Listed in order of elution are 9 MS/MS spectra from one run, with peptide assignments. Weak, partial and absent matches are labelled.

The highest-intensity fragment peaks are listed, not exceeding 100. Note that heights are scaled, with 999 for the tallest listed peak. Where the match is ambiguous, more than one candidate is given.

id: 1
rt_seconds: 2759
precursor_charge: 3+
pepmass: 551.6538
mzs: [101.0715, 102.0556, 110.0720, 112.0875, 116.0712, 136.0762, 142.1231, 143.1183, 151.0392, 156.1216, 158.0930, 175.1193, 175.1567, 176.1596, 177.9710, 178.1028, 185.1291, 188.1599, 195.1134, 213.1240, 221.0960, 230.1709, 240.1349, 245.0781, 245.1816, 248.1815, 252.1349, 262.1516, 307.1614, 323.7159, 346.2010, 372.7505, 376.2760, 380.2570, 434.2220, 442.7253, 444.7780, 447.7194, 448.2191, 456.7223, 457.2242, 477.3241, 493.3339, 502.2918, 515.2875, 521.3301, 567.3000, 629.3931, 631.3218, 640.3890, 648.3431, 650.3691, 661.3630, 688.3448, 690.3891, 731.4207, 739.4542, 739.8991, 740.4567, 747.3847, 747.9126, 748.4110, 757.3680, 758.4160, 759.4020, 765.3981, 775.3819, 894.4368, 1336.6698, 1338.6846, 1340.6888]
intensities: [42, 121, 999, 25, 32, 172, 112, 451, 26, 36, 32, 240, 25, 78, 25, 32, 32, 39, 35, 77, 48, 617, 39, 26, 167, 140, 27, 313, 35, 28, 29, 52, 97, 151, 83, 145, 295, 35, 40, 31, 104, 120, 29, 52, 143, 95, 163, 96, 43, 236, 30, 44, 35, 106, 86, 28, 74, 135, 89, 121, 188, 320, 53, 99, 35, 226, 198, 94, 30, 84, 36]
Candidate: K[+229.1629]YEDEINK[+229.1629]R
ID confidence: 0.90
Alternatives: none found
Peak assignments: imm E = 102.0556 | imm R-NH3 = 112.0875 | imm Y = 136.0762 | y(1)-NH3 = 158.0930 | y(1) = 175.1193 | tag ion = 230.1709 | y(3)²⁺ = 323.7159 | y(4)²⁺ = 380.2570 | y(5)²⁺ = 444.7780 | b(5)²⁺ = 447.7194 | b(5)²⁺ isotope = 448.2191 | a(2) = 493.3339 | y(6)²⁺ = 502.2918 | b(2) = 521.3301 | y(3)-NH3 = 629.3931 | y(8)²⁺ = 648.3431 | b(3) = 650.3691 | b(4)-H2O = 747.3847 | b(4) = 765.3981 | b(5) = 894.4368

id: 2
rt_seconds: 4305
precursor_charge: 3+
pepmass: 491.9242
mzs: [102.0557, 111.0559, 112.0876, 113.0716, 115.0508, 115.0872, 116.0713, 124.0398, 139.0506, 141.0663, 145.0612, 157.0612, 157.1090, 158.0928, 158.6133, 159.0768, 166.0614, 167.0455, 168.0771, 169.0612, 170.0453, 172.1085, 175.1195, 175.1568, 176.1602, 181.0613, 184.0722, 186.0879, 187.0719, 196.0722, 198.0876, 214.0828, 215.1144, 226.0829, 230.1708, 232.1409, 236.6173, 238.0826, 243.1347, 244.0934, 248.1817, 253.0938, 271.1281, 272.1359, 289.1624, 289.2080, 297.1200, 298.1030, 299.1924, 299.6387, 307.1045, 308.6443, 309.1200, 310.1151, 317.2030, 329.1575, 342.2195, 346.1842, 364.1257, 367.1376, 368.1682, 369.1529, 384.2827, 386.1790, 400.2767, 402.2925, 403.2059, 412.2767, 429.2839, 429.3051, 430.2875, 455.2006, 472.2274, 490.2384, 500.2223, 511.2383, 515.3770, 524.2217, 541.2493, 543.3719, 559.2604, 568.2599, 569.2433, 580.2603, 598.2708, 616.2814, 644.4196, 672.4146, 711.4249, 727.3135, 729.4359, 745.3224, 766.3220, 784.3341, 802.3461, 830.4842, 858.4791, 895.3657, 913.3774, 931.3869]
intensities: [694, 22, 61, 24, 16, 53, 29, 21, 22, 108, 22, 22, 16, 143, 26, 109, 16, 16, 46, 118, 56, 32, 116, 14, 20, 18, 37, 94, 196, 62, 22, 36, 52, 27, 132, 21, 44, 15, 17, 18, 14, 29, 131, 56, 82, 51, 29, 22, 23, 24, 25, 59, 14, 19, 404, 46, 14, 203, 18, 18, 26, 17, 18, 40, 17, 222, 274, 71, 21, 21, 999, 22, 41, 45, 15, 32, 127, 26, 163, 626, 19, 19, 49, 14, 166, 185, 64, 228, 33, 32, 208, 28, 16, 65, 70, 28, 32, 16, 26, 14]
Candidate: [+229.1629]-SLLEGEGSS[-18.0106]GGGGR
ID confidence: 0.60
Alternatives: [+229.1629]-SLLEGEGS[-18.0106]SGGGGR [0.30]
Peak assignments, assuming the first: imm E = 102.0557 | imm R-NH3 = 112.0876 | int. GG = 115.0508 | int. SS[-18.0106]-H2O = 139.0506 | int. GS = 145.0612 | int. SS[-18.0106] = 157.0612 | y(1)-H2O = 157.1090 | y(1)-NH3 = 158.0928 | int. EG-CO = 159.0768 | int. S[-18.0106]GG-H2O = 166.0614 | int. EG-H2O = 169.0612 | y(1) = 175.1195 | int. S[-18.0106]GG = 184.0722 | int. EG = 187.0719 | int. GSS[-18.0106]-H2O = 196.0722 | int. GSS[-18.0106] = 214.0828 | y(2)-NH3 = 215.1144 | int. GEG-H2O = 226.0829 | tag ion = 230.1708 | y(2) = 232.1409 | y(6)²⁺ = 236.6173 | int. LE = 243.1347 | int. GEG = 244.0934 | y(7)-H2O²⁺ = 271.1281 | y(3)-NH3 = 272.1359 | y(3) = 289.1624 | a(1) = 289.2080 | y(8)-H2O²⁺ = 299.6387 | y(8)²⁺ = 308.6443 | b(1) = 317.2030 | y(4)-NH3 = 329.1575 | y(4) = 346.1842 | y(5)-NH3 = 386.1790 | a(2) = 402.2925 | y(5) = 403.2059 | b(2)-H2O = 412.2767 | b(2) = 430.2875 | y(6)-NH3 = 455.2006 | y(6) = 472.2274 | a(3) = 515.3770 | y(7)-H2O = 541.2493 | b(3) = 543.3719 | y(7) = 559.2604 | y(8)-H2O = 598.2708 | y(8) = 616.2814 | a(4) = 644.4196 | b(4) = 672.4146 | b(5)-H2O = 711.4249 | y(9)-H2O = 727.3135 | b(5) = 729.4359 | y(9) = 745.3224 | y(10)-H2O = 784.3341 | y(10) = 802.3461 | a(6) = 830.4842 | b(6) = 858.4791 | y(11)-H2O = 913.3774 | y(11) = 931.3869

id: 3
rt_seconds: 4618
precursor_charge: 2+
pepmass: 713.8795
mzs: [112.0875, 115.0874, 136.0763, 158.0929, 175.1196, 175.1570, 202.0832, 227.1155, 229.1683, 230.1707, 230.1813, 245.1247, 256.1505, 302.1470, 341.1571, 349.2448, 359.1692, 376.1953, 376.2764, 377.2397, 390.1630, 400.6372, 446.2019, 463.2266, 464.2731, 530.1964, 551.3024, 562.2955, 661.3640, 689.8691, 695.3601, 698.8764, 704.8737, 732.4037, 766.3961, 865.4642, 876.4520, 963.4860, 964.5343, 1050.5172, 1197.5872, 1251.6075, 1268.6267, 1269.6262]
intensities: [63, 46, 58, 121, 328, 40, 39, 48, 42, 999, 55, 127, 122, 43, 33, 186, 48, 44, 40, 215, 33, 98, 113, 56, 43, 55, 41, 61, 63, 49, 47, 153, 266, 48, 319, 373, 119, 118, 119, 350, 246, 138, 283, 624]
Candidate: [+229.1629]-FSSGSAVVSGGSR
ID confidence: 0.99
Alternatives: none found
Peak assignments: imm R-NH3 = 112.0875 | y(1)-NH3 = 158.0929 | y(1) = 175.1196 | int. SGG = 202.0832 | tag ion = 230.1707 | y(2)-NH3 = 245.1247 | y(3)-NH3 = 302.1470 | a(1) = 349.2448 | y(4)-NH3 = 359.1692 | y(4) = 376.1953 | b(1) = 377.2397 | y(5)-NH3 = 446.2019 | y(5) = 463.2266 | b(2) = 464.2731 | b(3) = 551.3024 | y(6) = 562.2955 | y(7) = 661.3640 | b(5) = 695.3601 | parent-H2O²⁺ = 704.8737 | y(8) = 732.4037 | b(6) = 766.3961 | b(7) = 865.4642 | y(10) = 876.4520 | y(11) = 963.4860 | b(8) = 964.5343 | y(12) = 1050.5172

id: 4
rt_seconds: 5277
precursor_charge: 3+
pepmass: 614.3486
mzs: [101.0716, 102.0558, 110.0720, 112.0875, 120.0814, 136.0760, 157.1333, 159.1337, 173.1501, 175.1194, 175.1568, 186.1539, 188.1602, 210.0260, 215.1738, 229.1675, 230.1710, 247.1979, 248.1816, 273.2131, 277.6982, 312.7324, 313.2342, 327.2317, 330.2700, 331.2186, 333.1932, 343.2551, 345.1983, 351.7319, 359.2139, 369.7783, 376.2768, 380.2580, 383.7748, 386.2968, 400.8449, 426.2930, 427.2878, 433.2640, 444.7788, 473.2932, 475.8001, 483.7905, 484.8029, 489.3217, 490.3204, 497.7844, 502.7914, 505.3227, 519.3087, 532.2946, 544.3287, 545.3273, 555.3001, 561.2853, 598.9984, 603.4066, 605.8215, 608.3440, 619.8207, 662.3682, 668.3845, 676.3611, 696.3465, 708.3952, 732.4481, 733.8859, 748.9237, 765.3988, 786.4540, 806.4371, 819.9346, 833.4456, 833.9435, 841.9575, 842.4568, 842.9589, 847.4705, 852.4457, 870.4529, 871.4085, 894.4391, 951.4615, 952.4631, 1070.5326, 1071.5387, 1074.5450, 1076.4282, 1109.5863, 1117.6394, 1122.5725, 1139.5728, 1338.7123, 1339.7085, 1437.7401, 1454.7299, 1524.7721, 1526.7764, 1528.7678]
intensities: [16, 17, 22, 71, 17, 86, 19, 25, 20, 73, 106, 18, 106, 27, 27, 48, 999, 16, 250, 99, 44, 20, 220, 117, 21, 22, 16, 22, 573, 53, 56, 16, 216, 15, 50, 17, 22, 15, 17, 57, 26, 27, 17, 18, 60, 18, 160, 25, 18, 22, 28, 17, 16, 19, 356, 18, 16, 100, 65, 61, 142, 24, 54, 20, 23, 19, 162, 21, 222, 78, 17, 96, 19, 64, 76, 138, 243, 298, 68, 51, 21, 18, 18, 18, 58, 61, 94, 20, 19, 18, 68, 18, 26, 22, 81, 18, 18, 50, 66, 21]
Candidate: [+229.1629]-N[+0.9840]K[+229.1629]YEDEINK[+229.1629]
ID confidence: 0.99
Alternatives: none found
Peak assignments: imm E = 102.0558 | imm Y = 136.0760 | tag ion = 230.1710 | b(1) = 345.1983 | b(2)²⁺ = 351.7319 | y(1) = 376.2768 | b(3)²⁺ = 433.2640 | y(2)-NH3 = 473.2932 | y(2) = 490.3204 | b(4)²⁺ = 497.7844 | b(5)²⁺ = 555.3001 | y(7)-H2O²⁺ = 561.2853 | y(3) = 603.4066 | parent-H2O³⁺ = 608.3440 | b(6)²⁺ = 619.8207 | b(7)²⁺ = 676.3611 | y(4) = 732.4481 | y(8)²⁺ = 748.9237 | int. K[+229.1629]YED = 765.3988 | y(5) = 847.4705 | b(5) = 1109.5863 | y(7) = 1139.5728

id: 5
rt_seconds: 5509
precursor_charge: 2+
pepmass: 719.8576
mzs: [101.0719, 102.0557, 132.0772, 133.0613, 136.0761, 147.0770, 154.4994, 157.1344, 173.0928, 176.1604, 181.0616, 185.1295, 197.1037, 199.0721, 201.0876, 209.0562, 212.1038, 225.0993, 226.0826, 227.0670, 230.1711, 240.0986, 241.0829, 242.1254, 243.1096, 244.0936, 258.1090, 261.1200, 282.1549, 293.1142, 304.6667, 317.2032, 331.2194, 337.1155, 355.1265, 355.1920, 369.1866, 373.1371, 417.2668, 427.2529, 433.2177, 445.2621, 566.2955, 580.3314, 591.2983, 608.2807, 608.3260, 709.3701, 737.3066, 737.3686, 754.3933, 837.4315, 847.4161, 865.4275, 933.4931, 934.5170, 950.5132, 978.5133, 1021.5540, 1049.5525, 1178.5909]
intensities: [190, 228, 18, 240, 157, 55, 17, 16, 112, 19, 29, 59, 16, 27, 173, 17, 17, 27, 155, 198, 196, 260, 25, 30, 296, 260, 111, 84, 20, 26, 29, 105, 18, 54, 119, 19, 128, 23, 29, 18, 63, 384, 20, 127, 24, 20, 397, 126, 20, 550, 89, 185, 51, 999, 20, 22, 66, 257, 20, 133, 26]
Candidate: [+229.1629]-SQYEQLAEQN
ID confidence: 0.99
Alternatives: none found
Peak assignments: imm Q = 101.0719 | imm E = 102.0557 | y(1) = 133.0613 | imm Y = 136.0761 | int. LA-CO = 157.1344 | int. AE-CO = 173.0928 | int. LA = 185.1295 | int. AE = 201.0876 | tag ion = 230.1711 | int. EQ-H2O = 240.0986 | y(2)-H2O = 243.1096 | y(2)-NH3 = 244.0936 | int. EQ = 258.1090 | y(2) = 261.1200 | int. YE = 293.1142 | b(1) = 317.2032 | y(3)-NH3 = 373.1371 | a(2) = 417.2668 | b(2)-H2O = 427.2529 | b(2) = 445.2621 | a(3) = 580.3314 | b(3)-NH3 = 591.2983 | b(3) = 608.3260 | a(4) = 709.3701 | b(4) = 737.3686 | a(5) = 837.4315 | b(5)-H2O = 847.4161 | b(5) = 865.4275 | a(6) = 950.5132 | b(6) = 978.5133 | a(7) = 1021.5540 | b(7) = 1049.5525 | b(8) = 1178.5909

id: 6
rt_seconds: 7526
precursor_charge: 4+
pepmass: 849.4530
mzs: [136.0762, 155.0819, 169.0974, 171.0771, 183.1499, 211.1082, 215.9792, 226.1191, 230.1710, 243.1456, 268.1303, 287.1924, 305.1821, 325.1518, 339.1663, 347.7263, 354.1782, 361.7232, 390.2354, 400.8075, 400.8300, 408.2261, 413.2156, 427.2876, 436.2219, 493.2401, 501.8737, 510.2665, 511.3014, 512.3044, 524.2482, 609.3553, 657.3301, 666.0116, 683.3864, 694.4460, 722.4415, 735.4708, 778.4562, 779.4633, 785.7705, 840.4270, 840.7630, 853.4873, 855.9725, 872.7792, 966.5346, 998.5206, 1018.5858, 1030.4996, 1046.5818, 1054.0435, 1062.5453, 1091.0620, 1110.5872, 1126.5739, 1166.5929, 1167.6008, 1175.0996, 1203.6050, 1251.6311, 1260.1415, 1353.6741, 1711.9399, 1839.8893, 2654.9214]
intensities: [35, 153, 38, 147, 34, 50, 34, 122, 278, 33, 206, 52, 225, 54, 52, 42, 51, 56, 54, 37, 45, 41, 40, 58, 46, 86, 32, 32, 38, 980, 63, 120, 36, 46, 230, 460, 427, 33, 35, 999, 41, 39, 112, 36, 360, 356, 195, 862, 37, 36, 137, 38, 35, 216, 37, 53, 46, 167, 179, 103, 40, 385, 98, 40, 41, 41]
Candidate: [+229.1629]-GPAGPIGPP[+15.9949]GPAGQP[+15.9949]GDK[+229.1629]GEGGSP[+15.9949]GLP[+15.9949]GIAGPR
ID confidence: 0.65
Alternatives: [+229.1629]-GPAGPIGPP[+15.9949]GPAGQP[+15.9949]GDK[+229.1629]GEGGSP[+15.9949]GLPGIAGP[+15.9949]R [0.05]
Peak assignments, assuming the first: int. GP = 155.0819 | int. PA = 169.0974 | int. P[+15.9949]G = 171.0771 | int. PP[+15.9949] = 211.1082 | int. PAG = 226.1191 | tag ion = 230.1710 | int. GPP[+15.9949] = 268.1303 | b(1) = 287.1924 | int. GPP[+15.9949]G = 325.1518 | int. P[+15.9949]GPA = 339.1663 | int. PAGQ = 354.1782 | a(3) = 427.2876 | int. PP[+15.9949]GPA = 436.2219 | int. PP[+15.9949]GPAG = 493.2401 | b(4) = 512.3044 | int. P[+15.9949]GPAGQ = 524.2482 | b(5) = 609.3553 | y(19)³⁺ = 666.0116 | y(7) = 683.3864 | a(6) = 694.4460 | b(6) = 722.4415 | b(7) = 779.4633 | y(25)³⁺ = 840.4270 | y(25)³⁺ isotope = 840.7630 | y(9) = 853.4873 | y(16)²⁺ = 855.9725 | y(26)³⁺ = 872.7792 | y(10) = 966.5346 | y(19)²⁺ = 998.5206 | a(10) = 1018.5858 | b(10) = 1046.5818 | y(20)-NH3²⁺ = 1054.0435 | y(20)²⁺ = 1062.5453 | y(21)²⁺ = 1091.0620 | y(12) = 1110.5872 | y(22)²⁺ = 1126.5739 | y(23)-NH3²⁺ = 1166.5929 | y(13) = 1167.6008 | y(23)²⁺ = 1175.0996 | y(24)²⁺ = 1203.6050 | y(25)-NH3²⁺ = 1251.6311 | y(25)²⁺ = 1260.1415 | y(15) = 1353.6741

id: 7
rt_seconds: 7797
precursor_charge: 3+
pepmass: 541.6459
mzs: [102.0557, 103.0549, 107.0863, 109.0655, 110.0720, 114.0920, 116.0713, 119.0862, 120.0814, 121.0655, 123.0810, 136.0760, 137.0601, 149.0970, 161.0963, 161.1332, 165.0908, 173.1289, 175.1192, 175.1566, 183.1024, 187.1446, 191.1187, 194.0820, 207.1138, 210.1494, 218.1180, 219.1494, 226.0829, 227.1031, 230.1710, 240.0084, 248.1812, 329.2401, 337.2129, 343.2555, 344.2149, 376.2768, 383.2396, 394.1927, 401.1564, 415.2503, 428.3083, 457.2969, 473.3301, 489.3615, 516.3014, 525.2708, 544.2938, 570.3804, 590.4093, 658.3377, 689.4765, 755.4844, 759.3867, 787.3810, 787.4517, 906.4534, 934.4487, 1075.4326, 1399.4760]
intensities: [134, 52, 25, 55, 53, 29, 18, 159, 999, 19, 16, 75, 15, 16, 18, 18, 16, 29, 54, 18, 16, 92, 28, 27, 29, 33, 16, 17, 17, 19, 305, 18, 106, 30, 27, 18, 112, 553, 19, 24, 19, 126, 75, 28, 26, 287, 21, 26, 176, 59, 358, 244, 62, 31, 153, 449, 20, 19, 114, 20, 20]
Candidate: [+229.1629]-NAENEFVTIK[+229.1629]
ID confidence: 0.99
Alternatives: none found
Peak assignments: imm E = 102.0557 | imm F = 120.0814 | tag ion = 230.1710 | b(1) = 344.2149 | y(1) = 376.2768 | b(2) = 415.2503 | y(2) = 489.3615 | a(3) = 516.3014 | b(3) = 544.2938 | y(3) = 590.4093 | b(4) = 658.3377 | y(4) = 689.4765 | a(5) = 759.3867 | b(5) = 787.3810 | a(6) = 906.4534 | b(6) = 934.4487

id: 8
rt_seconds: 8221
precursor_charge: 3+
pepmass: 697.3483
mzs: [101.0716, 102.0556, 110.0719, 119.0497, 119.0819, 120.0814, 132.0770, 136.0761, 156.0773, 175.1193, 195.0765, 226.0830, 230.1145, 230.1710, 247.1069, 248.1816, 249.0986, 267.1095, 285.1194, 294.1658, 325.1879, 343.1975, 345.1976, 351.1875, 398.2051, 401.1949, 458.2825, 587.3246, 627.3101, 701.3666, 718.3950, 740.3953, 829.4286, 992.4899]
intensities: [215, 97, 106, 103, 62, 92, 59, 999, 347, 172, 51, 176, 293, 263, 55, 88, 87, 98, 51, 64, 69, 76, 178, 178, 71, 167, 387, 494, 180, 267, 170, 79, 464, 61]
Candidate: [+229.1629]-DIENQYETQITQIEH
ID confidence: 0.99
Alternatives: none found
Peak assignments: imm Q = 101.0716 | imm E = 102.0556 | imm H = 110.0719 | imm Y = 136.0761 | y(1) = 156.0773 | int. TQ = 230.1145 | tag ion = 230.1710 | y(2)-H2O = 267.1095 | y(2) = 285.1194 | int. TQI-H2O = 325.1879 | int. TQI = 343.1975 | b(1) = 345.1976 | y(3) = 398.2051 | b(2) = 458.2825 | b(3) = 587.3246 | y(5) = 627.3101 | b(4) = 701.3666 | y(6) = 740.3953 | b(5) = 829.4286 | b(6) = 992.4899

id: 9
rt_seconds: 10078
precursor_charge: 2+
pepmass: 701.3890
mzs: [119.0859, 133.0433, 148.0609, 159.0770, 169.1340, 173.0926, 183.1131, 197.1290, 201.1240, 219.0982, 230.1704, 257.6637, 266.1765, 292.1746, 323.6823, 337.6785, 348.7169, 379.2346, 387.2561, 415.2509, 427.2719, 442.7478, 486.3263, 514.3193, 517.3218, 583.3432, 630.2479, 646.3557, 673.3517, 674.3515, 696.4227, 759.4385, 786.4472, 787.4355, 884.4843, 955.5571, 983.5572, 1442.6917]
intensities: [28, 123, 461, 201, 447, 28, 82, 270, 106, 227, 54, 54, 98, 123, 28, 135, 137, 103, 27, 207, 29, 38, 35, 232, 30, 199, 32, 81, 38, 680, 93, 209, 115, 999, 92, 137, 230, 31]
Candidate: [+229.1629]-GQVC[+57.0215]LPVISAE
ID confidence: 0.99
Alternatives: none found
Peak assignments: imm C(cam) = 133.0433 | y(1) = 148.0609 | int. SA = 159.0770 | int. PV-CO = 169.1340 | int. IS-H2O = 183.1131 | int. PV = 197.1290 | int. IS = 201.1240 | y(2) = 219.0982 | tag ion = 230.1704 | a(2) = 387.2561 | b(2) = 415.2509 | a(3) = 486.3263 | b(3) = 514.3193 | a(4) = 646.3557 | b(4) = 674.3515 | a(5) = 759.4385 | b(5) = 787.4355 | b(6) = 884.4843 | a(7) = 955.5571 | b(7) = 983.5572

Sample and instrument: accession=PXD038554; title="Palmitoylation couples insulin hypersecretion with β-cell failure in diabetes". Sample from Mus musculus. Islet lysates blocked with MMTS, palmitoylated proteins captured on thiopropyl-sepharose with hydroxylamine cleavage (acyl-RAC), trypsin digested, TMT10plex labelled, nano-LC-MS/MS on Q Exactive HF. Proteins were proteolysed with trypsin. Data acquired on Q Exactive HF.